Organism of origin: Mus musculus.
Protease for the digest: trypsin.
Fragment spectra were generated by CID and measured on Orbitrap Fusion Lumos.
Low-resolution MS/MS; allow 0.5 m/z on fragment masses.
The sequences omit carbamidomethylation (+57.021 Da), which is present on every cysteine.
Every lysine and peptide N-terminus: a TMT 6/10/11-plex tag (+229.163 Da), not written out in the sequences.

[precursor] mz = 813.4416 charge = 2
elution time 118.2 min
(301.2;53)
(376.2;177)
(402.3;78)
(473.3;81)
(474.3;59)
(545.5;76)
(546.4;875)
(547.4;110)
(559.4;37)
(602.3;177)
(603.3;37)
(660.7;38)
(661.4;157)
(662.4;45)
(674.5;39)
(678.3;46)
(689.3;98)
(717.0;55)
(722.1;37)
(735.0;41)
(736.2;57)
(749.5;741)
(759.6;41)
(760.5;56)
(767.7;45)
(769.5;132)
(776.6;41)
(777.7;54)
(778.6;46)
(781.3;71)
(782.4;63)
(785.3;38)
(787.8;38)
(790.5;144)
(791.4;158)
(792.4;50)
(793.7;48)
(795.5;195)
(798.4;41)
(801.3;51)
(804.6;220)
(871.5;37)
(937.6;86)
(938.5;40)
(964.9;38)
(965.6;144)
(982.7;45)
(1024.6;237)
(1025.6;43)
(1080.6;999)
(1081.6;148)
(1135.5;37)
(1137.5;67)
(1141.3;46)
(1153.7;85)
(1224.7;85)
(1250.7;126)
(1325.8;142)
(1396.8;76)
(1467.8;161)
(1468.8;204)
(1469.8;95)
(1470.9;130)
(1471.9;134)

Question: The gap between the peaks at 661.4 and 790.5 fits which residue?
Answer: Subtraction gives 129.1, which matches the residue mass of glutamate (E) (129.0).

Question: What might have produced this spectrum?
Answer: ATAESFEDGLK (99%)

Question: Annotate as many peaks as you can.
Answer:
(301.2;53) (b1)
(376.2;177) (y1)
(402.3;78) (b2)
(473.3;81) (b3)
(474.3;59) (unassigned)
(545.5;76) (unassigned)
(546.4;875) (y3)
(547.4;110) (y3 isotope)
(559.4;37) (unassigned)
(602.3;177) (b4)
(603.3;37) (b4 isotope)
(660.7;38) (unassigned)
(661.4;157) (y4)
(662.4;45) (y4 isotope)
(674.5;39) (unassigned)
(678.3;46) (unassigned)
(689.3;98) (b5)
(717.0;55) (unassigned)
(722.1;37) (unassigned)
(735.0;41) (unassigned)
(736.2;57) (unassigned)
(749.5;741) (unassigned)
(759.6;41) (unassigned)
(760.5;56) (unassigned)
(767.7;45) (unassigned)
(769.5;132) (unassigned)
(776.6;41) (unassigned)
(777.7;54) (unassigned)
(778.6;46) (unassigned)
(781.3;71) (unassigned)
(782.4;63) (unassigned)
(785.3;38) (unassigned)
(787.8;38) (unassigned)
(790.5;144) (y5)
(791.4;158) (unassigned)
(792.4;50) (unassigned)
(793.7;48) (unassigned)
(795.5;195) (unassigned)
(798.4;41) (unassigned)
(801.3;51) (unassigned)
(804.6;220) (p-18^2+)
(871.5;37) (unassigned)
(937.6;86) (y6)
(938.5;40) (y6 isotope)
(964.9;38) (unassigned)
(965.6;144) (b7)
(982.7;45) (unassigned)
(1024.6;237) (y7)
(1025.6;43) (y7 isotope)
(1080.6;999) (b8)
(1081.6;148) (b8 isotope)
(1135.5;37) (unassigned)
(1137.5;67) (b9)
(1141.3;46) (unassigned)
(1153.7;85) (y8)
(1224.7;85) (y9)
(1250.7;126) (b10)
(1325.8;142) (y10)
(1396.8;76) (unassigned)
(1467.8;161) (unassigned)
(1468.8;204) (unassigned)
(1469.8;95) (unassigned)
(1470.9;130) (unassigned)
(1471.9;134) (unassigned)

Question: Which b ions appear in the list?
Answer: b1, b2, b3, b4, b5, b7, b8, b9 and b10.